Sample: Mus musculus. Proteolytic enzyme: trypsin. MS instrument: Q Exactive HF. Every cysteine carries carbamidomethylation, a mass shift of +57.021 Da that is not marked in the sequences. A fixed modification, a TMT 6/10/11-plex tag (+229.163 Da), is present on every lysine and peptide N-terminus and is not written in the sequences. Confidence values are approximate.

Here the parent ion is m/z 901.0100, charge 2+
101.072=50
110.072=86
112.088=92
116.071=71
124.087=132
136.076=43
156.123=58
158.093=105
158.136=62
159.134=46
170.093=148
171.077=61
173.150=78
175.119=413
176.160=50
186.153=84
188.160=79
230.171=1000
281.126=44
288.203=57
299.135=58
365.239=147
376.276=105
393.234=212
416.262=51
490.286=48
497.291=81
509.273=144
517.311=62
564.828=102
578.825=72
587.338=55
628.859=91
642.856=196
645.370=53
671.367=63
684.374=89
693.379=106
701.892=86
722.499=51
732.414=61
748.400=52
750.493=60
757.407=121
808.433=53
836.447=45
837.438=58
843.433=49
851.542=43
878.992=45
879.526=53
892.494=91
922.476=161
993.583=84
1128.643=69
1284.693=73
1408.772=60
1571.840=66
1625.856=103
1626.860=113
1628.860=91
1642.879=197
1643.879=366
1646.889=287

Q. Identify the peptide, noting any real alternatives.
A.
- YKENYQTQLR 0.99

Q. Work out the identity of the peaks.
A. whole tag at 230.171; y1 at 175.119; b1 at 393.234; b6^2 at 642.856; y7 at 922.476; a1 at 365.239; b8^2 at 757.407; b7^2 at 693.379; y1-NH3 at 158.093; imm. R-NH3 at 112.088; precursor-NH3^2 at 892.494; b7-H2O^2 at 684.374; b4 at 993.583; b6 at 1284.693; b5^2 at 578.825; y4 at 517.311; b2 at 750.493; y9 at 1408.772; y2 at 288.203; y6 at 808.433; y5 at 645.370; b8-H2O^2 at 748.400; a2 at 722.499; y3 at 416.262; imm. Q at 101.072; a3 at 851.542; imm. Y at 136.076

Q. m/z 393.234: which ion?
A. The ion observed at m/z 393.234 is b1. It represents the first residue (Y), charge 1+.

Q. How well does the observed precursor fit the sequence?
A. The mass error is +6.6 ppm, as the calculated m/z is 901.0041.

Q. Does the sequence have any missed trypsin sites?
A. Uncut after K2; total 1.

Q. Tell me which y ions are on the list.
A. y1, y2, y3, y4, y5, y6, y7 and y9.